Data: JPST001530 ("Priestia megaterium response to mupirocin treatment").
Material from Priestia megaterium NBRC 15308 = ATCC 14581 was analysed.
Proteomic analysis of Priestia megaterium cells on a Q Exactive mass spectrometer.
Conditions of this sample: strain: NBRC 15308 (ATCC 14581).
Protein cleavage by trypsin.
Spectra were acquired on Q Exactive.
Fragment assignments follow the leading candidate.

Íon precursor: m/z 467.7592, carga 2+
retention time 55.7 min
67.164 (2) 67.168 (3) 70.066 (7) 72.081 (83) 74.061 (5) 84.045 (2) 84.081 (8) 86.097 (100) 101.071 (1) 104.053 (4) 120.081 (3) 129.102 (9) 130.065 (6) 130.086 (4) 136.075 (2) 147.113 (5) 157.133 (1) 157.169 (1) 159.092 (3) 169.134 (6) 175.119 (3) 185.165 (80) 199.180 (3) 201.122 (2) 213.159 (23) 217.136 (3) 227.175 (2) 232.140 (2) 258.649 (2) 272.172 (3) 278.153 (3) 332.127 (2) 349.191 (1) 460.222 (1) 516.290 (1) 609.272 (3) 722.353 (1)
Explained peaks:
- 86.097: imm(L/I)
- 72.081: imm(V)
- 185.165: a2
- 213.159: b2
- 129.102: y1-H2O
- 84.081: imm(K-NH3)
- 147.113: y1
- 130.086: y1-NH3
- 104.053: imm(M)
- 278.153: y2
- 609.272: y5
- 199.180: int LL-CO
- 84.045: imm(E-H2O)
- 332.127: int MEA
- 227.175: int LL
- 349.191: y3
- 722.353: y6
- 460.222: y4-H2O
Peptide call: VLLMEAMK, 0.99
Elemental formula: C41H75N9O11S2
Mass error: +1.2 ppm
Explained intensity: 86%
Bonds covered: 5 of 7
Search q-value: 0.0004
Source protein: Oxidoreductase, NAD-binding Rossmann fold family protein (BG04_3277, A0A0B6AK02)
Measured neutral mass: 933.504 Da
Order not shown by the fragments: V1-L2, M4-E5